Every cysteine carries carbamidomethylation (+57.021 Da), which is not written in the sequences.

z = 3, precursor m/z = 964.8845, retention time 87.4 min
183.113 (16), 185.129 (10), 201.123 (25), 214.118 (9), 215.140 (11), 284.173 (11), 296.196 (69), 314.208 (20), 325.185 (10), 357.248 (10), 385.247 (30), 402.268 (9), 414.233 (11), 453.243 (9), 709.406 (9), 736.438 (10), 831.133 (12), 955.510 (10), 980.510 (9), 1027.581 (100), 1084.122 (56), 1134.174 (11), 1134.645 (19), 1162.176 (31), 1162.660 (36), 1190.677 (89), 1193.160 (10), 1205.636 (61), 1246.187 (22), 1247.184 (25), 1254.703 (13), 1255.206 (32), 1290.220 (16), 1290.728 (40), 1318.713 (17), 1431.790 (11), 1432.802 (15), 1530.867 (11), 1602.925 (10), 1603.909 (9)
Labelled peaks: 284.173: y2 +HK; 980.510: y7; 1205.636: y9 +PK; 1318.713: y10 +L; 1431.790: y11 +L; 1530.867: y12 +V; 1027.581: y17²⁺; 1084.122: y18²⁺ +L; 1162.176: y20²⁺ +GV; 1190.677: y21²⁺ +G; 1254.703: y22²⁺ +Q; 1290.220: y23²⁺ +A; 201.123: b2 +VT; 314.208: b3 +I; 385.247: b4 +A; 1246.187: y22-NH3²⁺; 183.113: b2-H2O; 296.196: b3-H2O; 357.248: a4; 185.129: IA internal; 214.118: GGV internal; 215.140: TI internal; 325.185: LPN internal; 414.233: TIAQ internal; 453.243: PNIQ internal; 1255.206: y22²⁺ M+1; 1290.728: y23²⁺ M+1; 1432.802: y11 M+1
Leading candidate: VTIAQGGVLPNIQAVLLPKK[+114.0429]TESHHK (0.60); else VTIAQGGVLPNIQAVLLPK[+114.0429]KTESHHK (0.35)
Neutral mass: 2891.632 Da

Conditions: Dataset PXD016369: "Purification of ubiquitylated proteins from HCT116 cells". The sample material stems from Homo sapiens. The sample: strain: HCT116; material: cells; health: colon carcinoma; treatment: untreated; dose: 0 M; time: 0 min; extract: di-Gly peptide enrichment of TUBE-captured ubiquitylated proteins. Digest: trypsin. Data acquired on Q Exactive.